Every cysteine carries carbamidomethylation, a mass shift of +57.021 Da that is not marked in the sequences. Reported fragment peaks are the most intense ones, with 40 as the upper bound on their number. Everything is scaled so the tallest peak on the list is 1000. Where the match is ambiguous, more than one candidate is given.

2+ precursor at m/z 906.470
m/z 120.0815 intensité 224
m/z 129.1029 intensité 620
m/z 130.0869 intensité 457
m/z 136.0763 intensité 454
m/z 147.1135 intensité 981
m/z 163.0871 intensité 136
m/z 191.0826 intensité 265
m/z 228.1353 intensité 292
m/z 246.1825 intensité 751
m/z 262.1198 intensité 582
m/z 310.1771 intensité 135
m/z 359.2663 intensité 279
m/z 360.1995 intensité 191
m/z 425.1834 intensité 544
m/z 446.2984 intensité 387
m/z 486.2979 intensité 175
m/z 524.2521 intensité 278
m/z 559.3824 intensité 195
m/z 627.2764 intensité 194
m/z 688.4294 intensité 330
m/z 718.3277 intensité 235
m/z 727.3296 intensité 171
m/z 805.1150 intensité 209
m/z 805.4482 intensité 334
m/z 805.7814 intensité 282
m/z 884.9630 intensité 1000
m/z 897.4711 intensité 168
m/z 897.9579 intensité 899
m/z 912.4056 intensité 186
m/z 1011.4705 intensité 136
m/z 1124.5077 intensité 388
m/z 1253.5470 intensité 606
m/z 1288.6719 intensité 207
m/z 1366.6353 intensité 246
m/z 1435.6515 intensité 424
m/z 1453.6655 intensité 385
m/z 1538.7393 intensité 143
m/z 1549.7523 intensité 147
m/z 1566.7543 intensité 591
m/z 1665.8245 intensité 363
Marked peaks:
147.1135  y1
246.1825  y2
359.2663  y3
446.2984  y4
559.3824  y5
688.4294  y6
1288.6719  y11
191.0826  b1
262.1198  b2
425.1834  b3
524.2521  b4
1124.5077  b9
1253.5470  b10
627.2764  b10++
1366.6353  b11
1453.6655  b12
727.3296  b12++
1566.7543  b13
1665.8245  b14
129.1029  y1-H2O
130.0869  y1-NH3
1435.6515  b12-H2O
718.3277  b12-H2O++
163.0871  a1
897.9579  prec-NH3++
120.0815  F immonium
136.0763  Y immonium
Proposed peptide: [Carbamyl]-FAYVAEREDELSLVK, probability 99%
Modified residues: carbamylation on the N-terminus | Elemental formula: C81H126N20O27 | Protein match: Cytoplasmic protein NCK2 (NCK2, O43639) | Taxon: Homo sapiens | Observed mass: 1810.925 Da | Order not shown by the fragments: A5-D9

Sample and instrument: Source organism: Homo sapiens. Proteins were digested with trypsin. Fragmentation = HCD.